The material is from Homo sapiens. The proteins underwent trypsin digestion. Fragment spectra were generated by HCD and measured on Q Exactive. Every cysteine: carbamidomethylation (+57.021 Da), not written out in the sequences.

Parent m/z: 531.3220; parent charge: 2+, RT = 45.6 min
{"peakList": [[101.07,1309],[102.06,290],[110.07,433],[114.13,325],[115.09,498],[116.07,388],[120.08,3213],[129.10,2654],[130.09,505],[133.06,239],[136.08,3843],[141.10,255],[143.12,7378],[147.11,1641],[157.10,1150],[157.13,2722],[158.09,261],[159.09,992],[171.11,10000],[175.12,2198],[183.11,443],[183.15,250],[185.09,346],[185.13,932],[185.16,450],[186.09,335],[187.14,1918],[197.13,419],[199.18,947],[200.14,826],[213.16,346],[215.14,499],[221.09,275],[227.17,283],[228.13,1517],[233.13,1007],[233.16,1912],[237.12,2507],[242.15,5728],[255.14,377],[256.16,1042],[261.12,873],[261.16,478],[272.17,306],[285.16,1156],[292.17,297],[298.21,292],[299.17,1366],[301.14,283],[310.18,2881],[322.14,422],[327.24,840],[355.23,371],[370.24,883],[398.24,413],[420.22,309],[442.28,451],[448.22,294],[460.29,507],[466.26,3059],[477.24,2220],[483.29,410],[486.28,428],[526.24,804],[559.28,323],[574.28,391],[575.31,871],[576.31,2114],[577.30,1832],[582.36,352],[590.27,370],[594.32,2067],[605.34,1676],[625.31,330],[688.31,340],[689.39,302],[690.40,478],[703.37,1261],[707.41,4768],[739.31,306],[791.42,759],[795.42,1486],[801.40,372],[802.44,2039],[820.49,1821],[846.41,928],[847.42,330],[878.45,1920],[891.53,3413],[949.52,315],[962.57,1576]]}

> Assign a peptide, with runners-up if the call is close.
VAAILQGVYK
Assignment confidence: 0.99

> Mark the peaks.
Imm-Q 101.07, y1-H2O 129.10, y1-NH3 130.09, Imm-Y 136.08, a2 143.12, y1 147.11, int GV 157.10, int AI-CO 157.13, int QG-CO 158.09, b2 171.11, int AI 185.13, int QG 186.09, int IL-CO 199.18, int IL 227.17, b3 242.15, int AAI 256.16, int QGV 285.16, y2-H2O 292.17, int LQG 299.17, y2 310.18, a4 327.24, b4 355.23, int LQGV 398.24, y4 466.26, y5-NH3 577.30, y5 594.32, y6 707.41, y7 820.49, y8 891.53, y9 962.57